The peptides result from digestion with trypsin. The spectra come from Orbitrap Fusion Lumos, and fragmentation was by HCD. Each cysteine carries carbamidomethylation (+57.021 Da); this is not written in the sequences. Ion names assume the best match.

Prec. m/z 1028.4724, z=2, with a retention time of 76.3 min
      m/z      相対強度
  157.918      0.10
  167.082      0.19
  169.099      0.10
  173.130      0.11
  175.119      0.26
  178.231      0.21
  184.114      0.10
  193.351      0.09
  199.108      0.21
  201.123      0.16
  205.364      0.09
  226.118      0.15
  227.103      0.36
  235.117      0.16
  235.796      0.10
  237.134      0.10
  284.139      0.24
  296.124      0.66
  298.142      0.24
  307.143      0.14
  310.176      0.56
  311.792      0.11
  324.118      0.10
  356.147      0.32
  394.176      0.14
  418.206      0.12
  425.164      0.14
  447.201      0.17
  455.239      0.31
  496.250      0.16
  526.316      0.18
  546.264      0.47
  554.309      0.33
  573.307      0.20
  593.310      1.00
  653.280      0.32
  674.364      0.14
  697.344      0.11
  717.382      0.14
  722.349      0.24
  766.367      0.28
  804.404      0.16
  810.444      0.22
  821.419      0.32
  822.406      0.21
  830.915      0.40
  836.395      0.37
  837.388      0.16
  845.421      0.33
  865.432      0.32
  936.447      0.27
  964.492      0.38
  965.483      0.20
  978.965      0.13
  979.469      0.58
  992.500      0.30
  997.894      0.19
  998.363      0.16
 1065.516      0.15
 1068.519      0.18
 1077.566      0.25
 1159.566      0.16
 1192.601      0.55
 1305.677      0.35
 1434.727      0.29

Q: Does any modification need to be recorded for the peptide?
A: Yes. Mods: phosphorylation on S3.

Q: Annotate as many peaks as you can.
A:
y2+ +YK: 310.176
y3+ +W: 496.250
y4+ +P: 593.310
y5+ +E: 722.349
y6+ +N: 836.395
y7+ +K: 964.492
y8+ +L: 1077.566
y9+ +D: 1192.601
y10+ +I: 1305.677
y11+ +E: 1434.727
y13++ +PE: 830.915
y13-NH3++: 822.406
y14-H3PO4++: 865.432
b3-H3PO4+: 298.142
b6-H3PO4+: 653.280
b7-H3PO4+: 766.367
a2+: 201.123
p-H3PO4++: 979.469
internal PE-CO: 199.108
internal PE: 227.103
internal PW: 284.139
internal PEE: 356.147
internal PWY: 447.201
internal PEEIDL: 697.344

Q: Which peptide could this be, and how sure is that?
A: DIS[Phospho]PEEIDLKNEPWYK, probability 99%

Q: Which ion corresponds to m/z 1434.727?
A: The signal at m/z 1434.727 corresponds to y11+, namely the last 11 residues (EIDLKNEPWYK), charge 1+.

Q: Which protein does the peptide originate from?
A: Sorbin and SH3 domain-containing protein 1 (Sorbs1, Q62417), residues 343 to 358.

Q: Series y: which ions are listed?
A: y2, y3, y4, y5, y6, y7, y8, y9, y10, y11 and y13.